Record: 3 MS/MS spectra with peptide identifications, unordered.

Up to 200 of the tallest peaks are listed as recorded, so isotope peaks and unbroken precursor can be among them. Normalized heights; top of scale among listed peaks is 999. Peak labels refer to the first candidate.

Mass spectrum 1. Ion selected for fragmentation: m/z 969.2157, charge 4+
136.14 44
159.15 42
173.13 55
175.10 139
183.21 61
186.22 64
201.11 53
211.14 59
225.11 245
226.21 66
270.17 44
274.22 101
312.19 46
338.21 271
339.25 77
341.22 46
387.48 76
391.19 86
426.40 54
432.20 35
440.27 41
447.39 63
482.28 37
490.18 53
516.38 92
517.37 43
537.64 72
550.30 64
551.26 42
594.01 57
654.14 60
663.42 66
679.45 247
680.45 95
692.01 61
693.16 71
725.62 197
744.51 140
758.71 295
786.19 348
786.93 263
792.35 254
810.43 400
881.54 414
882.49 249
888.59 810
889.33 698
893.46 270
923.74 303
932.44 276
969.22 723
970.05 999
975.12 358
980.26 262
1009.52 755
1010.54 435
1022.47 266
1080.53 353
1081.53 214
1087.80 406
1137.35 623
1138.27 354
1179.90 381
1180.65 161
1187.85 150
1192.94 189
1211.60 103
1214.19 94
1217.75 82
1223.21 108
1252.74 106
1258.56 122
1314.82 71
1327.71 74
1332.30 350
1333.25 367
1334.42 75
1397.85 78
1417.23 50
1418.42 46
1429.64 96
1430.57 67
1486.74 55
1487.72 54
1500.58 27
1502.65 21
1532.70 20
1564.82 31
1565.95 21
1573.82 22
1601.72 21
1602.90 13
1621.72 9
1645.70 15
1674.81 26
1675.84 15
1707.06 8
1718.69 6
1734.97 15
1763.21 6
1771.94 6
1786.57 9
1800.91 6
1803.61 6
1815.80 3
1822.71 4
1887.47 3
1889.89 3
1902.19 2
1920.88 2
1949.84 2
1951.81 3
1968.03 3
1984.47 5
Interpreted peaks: {"175.10": "y1", "274.22": "y2", "387.48": "y3", "516.38": "y4", "679.45": "y5", "810.43": "y6", "881.54": "y7", "1009.52": "y9", "1080.53": "y10", "1211.60": "y11", "1429.64": "y13", "1500.58": "y14", "1601.72": "y15", "270.17": "b2", "537.64": "b9++", "1920.88": "b17", "1087.80": "b20++", "725.62": "b20+++", "1137.35": "b21++", "758.71": "b21+++", "1187.85": "b22++", "792.35": "b22+++", "1223.21": "b23++", "1332.30": "b25++", "888.59": "b25+++", "1397.85": "b26++", "932.44": "b26+++", "975.12": "b28+++", "1532.70": "b30++", "1022.47": "b30+++", "1214.19": "b23-H2O++", "136.14": "imm(Y)", "517.37": "y4 isotope", "680.45": "y5 isotope", "882.49": "y7 isotope", "1010.54": "y9 isotope", "1081.53": "y10 isotope", "1430.57": "y13 isotope", "1602.90": "y15 isotope"}
Interpretation: IRDEDKESTFGYVHGVSGPVVTACDMAGAAMYELVR
P(correct): 0.99
Alternative assignments: nothing close
Theoretical neutral mass: 3872.8172 Da; Share of listed intensity explained: 50%; Protein: V-type proton ATPase catalytic subunit A (Atp6v1a, P50516)

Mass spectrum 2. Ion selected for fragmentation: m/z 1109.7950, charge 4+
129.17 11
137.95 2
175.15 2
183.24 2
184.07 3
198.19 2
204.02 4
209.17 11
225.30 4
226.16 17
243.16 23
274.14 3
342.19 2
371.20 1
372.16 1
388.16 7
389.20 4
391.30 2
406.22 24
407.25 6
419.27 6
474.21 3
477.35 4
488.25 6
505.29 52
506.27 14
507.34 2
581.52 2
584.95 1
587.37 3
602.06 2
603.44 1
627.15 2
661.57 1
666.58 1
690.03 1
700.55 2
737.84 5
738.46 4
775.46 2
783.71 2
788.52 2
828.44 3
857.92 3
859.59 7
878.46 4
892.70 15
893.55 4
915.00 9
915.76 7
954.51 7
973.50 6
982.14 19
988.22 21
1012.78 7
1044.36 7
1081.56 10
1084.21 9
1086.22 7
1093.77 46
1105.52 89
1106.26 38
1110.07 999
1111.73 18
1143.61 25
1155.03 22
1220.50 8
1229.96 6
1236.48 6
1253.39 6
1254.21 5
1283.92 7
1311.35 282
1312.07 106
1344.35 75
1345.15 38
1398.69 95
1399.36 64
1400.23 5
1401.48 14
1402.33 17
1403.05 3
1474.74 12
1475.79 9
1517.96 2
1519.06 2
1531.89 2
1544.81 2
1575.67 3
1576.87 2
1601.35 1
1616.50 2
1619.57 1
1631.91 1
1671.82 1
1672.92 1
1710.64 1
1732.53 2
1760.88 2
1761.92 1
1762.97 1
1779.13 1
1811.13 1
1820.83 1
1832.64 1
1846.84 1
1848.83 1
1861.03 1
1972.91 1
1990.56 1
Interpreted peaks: {"1474.74": "y13", "1253.39": "y22++", "1093.77": "y28+++", "1155.03": "y30+++", "1311.35": "y34+++", "1344.35": "y35+++", "1398.69": "y36+++", "243.16": "b2", "406.22": "b3", "505.29": "b4", "973.50": "b8", "226.16": "b2-NH3", "388.16": "b3-H2O", "407.25": "b3 isotope", "506.27": "b4 isotope", "1475.79": "y13 isotope"}
Interpretation: NKYVPQQDALEDRIMEFHHSHVGQTPAESDFQLLEVAR selected as M+1
P(correct): 0.90
Alternative assignments: nothing close
Theoretical neutral mass: 4434.1451 Da; Share of listed intensity explained: 29%; Protein: FERM, ARHGEF and pleckstrin domain-containing protein 1 (Farp1, F8VPU2)

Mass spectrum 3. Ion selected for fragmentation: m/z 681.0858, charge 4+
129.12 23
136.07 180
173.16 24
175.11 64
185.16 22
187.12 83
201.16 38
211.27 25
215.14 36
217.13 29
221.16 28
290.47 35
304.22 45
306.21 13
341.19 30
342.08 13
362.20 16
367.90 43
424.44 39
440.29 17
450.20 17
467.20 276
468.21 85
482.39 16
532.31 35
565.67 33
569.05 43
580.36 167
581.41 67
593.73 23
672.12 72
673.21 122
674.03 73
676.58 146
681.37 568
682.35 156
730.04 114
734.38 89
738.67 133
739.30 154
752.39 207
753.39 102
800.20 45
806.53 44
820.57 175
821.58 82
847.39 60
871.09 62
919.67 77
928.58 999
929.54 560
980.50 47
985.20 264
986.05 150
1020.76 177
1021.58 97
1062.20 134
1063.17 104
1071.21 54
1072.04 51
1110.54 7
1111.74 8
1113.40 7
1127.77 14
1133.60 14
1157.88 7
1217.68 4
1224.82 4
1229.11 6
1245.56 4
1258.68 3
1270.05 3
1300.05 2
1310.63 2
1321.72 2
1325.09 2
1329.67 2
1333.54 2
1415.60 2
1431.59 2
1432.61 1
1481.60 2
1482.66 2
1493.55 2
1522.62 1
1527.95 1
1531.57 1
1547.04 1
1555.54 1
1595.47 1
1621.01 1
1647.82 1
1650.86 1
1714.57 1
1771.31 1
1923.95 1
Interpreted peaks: {"175.11": "y1", "304.22": "y2", "467.20": "y3", "580.36": "y4", "752.39": "y6", "980.50": "y8", "673.21": "b12++", "739.30": "b13++", "820.57": "b14++", "871.09": "b15++", "928.58": "b16++", "985.20": "b17++", "1020.76": "b18++", "1071.21": "b19++", "734.38": "y6-H2O", "730.04": "b13-H2O++", "919.67": "b16-H2O++", "1062.20": "b19-H2O++", "676.58": "precursor-H2O++++", "136.07": "imm(Y)", "468.21": "y3 isotope", "581.41": "y4 isotope", "753.39": "y6 isotope"}
Interpretation: EEVPGRRGFPGYMYTDLATIYER selected as M+1
P(correct): 0.99
Alternative assignments: nothing close
Theoretical neutral mass: 2719.3064 Da; Share of listed intensity explained: 56%

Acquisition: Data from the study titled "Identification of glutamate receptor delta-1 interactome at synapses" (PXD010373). Sample organism: Mus musculus. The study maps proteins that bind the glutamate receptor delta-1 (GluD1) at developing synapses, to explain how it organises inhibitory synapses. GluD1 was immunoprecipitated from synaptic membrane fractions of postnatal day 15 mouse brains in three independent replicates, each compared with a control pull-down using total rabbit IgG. Experimental condition: strain: Swiss; material: brain synaptic membrane fraction; time: postnatal day 15; extract: immunoprecipitation, on-bead tryptic digest. Enzyme: trypsin. Fragmentation by HCD; spectra measured on Orbitrap Fusion Lumos. Fragment m/z values are accurate only to about 0.5.